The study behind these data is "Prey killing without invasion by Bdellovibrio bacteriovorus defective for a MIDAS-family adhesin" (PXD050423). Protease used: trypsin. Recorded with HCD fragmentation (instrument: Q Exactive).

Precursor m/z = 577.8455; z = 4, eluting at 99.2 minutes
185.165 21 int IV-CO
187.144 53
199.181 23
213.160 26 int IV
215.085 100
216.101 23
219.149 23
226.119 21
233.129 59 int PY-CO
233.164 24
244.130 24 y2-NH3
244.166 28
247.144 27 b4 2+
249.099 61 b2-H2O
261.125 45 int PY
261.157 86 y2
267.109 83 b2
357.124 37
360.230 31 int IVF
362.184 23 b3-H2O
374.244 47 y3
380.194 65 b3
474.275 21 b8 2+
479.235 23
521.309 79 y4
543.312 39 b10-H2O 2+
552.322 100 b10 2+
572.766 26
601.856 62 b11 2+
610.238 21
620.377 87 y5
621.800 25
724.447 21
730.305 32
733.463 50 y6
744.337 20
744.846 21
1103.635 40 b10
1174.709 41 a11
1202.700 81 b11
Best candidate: EHILLGRQVGVPYIIVFLNK (99%)
Elemental formula: C110H178N28O26
Calculated mass: 2307.3467 Da
Matched intensity: 70%
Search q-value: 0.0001